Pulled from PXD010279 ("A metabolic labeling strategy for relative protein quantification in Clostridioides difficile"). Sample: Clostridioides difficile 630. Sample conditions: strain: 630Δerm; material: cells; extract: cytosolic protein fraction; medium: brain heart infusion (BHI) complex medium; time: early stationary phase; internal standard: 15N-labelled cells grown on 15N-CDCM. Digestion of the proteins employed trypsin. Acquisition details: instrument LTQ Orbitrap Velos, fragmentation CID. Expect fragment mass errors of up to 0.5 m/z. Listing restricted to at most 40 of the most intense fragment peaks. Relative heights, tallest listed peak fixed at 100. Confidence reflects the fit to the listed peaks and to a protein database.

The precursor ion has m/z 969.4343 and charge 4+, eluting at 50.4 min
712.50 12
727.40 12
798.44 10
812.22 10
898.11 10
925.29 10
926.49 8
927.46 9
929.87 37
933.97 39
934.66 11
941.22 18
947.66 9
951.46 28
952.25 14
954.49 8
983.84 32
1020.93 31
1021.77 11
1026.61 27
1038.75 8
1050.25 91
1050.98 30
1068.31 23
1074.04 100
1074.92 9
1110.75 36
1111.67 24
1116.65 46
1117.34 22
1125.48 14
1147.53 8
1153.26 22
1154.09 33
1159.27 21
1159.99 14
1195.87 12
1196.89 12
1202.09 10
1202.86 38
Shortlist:
1) AAQEQQAAQGAEQAQDN(deam)GPKDDNVVDADFKEVDEDK, 0.55
2) AAQEQQAAQGAEQAQDNGPKDDN(deam)VVDADFKEVDEDK, 0.30
Same sequence; the site is what is uncertain.
Precursor neutral mass: 3873.708 Da
Peak annotations, taking the likeliest candidate: 727.40 b7; 798.44 b8; 812.22 y14++; 983.84 b10; 1068.31 y19++; 1195.87 y10